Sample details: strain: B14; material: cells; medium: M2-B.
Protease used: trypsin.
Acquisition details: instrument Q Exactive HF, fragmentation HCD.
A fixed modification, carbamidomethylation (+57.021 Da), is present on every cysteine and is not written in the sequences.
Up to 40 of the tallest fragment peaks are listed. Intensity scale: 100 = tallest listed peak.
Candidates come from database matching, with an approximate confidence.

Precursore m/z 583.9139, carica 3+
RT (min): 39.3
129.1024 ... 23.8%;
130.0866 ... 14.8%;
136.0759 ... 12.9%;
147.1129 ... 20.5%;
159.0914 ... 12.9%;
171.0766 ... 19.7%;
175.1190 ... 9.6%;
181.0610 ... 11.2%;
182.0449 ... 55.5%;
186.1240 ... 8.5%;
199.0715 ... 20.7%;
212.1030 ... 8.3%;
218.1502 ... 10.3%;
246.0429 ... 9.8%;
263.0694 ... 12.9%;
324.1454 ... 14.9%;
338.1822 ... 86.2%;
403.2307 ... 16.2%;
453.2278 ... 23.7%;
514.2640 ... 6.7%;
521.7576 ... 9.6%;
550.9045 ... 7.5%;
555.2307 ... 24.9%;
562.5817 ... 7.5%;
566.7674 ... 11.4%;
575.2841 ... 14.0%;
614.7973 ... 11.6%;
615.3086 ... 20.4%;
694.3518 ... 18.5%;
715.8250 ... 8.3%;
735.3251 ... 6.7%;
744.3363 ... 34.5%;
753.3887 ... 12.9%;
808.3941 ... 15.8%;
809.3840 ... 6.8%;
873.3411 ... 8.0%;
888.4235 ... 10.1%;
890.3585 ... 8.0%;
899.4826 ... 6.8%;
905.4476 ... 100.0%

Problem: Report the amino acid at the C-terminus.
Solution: Residue: lysine (K).

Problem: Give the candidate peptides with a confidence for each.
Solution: DM(ox)GSDWHPNYQGQAK
Posterior probability: 0.99
Other possibilities: none

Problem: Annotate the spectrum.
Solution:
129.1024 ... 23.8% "y1-H2O";
130.0866 ... 14.8% "y1-NH3";
136.0759 ... 12.9% "imm. Y";
147.1129 ... 20.5% "y1";
159.0914 ... 12.9% "imm. W";
171.0766 ... 19.7% "n/a";
175.1190 ... 9.6% "n/a";
181.0610 ... 11.2% "n/a";
182.0449 ... 55.5% "n/a";
186.1240 ... 8.5% "n/a";
199.0715 ... 20.7% "b2-CH4SO";
212.1030 ... 8.3% "int(PN)";
218.1502 ... 10.3% "y2";
246.0429 ... 9.8% "n/a";
263.0694 ... 12.9% "b2";
324.1454 ... 14.9% "int(WH)";
338.1822 ... 86.2% "n/a";
403.2307 ... 16.2% "y4";
453.2278 ... 23.7% "y8 2+";
514.2640 ... 6.7% "y5-NH3";
521.7576 ... 9.6% "y9 2+";
550.9045 ... 7.5% "n/a";
555.2307 ... 24.9% "n/a";
562.5817 ... 7.5% "prec-CH4SO 3+";
566.7674 ... 11.4% "n/a";
575.2841 ... 14.0% "n/a";
614.7973 ... 11.6% "y10 2+";
615.3086 ... 20.4% "n/a";
694.3518 ... 18.5% "y6";
715.8250 ... 8.3% "y12 2+";
735.3251 ... 6.7% "y13-H2O 2+";
744.3363 ... 34.5% "y13 2+";
753.3887 ... 12.9% "n/a";
808.3941 ... 15.8% "y7";
809.3840 ... 6.8% "n/a";
873.3411 ... 8.0% "n/a";
888.4235 ... 10.1% "y8-NH3";
890.3585 ... 8.0% "n/a";
899.4826 ... 6.8% "n/a";
905.4476 ... 100.0% "y8"

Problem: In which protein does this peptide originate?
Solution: Endoglucanase E (PBR_1985, D8DWF3), residues 326 to 340.

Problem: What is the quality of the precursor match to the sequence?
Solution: Calculated m/z: 583.9144; error: -0.8 ppm.